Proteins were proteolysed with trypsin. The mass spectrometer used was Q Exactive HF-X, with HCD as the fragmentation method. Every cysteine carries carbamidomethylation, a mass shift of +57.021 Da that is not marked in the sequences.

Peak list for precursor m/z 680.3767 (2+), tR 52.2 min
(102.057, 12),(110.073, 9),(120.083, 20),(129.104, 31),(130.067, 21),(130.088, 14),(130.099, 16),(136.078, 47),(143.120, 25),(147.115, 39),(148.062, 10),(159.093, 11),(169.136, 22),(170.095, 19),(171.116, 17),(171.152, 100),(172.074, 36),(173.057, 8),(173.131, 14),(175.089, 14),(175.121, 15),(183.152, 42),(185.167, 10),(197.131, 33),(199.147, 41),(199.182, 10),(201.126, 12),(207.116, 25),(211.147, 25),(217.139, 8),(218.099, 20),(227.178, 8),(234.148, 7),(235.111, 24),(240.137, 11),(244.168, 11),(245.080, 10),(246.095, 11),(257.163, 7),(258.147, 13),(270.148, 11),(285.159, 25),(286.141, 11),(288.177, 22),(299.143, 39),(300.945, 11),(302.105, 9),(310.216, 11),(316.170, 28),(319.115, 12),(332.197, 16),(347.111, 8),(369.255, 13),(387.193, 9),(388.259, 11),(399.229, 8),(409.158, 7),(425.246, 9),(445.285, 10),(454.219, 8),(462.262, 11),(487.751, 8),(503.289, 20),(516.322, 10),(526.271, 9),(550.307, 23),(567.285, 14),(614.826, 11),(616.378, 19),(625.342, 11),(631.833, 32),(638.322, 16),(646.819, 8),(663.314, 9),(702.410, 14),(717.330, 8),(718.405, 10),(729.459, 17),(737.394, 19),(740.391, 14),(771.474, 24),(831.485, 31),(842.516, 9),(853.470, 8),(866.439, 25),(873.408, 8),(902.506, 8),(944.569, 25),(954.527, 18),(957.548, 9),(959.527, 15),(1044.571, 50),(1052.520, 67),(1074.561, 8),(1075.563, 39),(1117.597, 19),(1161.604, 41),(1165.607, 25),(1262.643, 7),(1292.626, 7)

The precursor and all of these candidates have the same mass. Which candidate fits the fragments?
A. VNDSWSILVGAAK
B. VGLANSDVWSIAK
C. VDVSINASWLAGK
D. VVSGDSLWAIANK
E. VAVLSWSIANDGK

D.

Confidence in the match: high, 99%
Peak annotations:
129.104  y1-H2O+
130.088  y1-NH3+
147.115  y1+
159.093  immonium W
171.152  a2+
199.147  b2+
332.197  y3+
445.285  y4+
516.322  y5+
702.410  y6+
1074.561  y10+
1161.604  y11+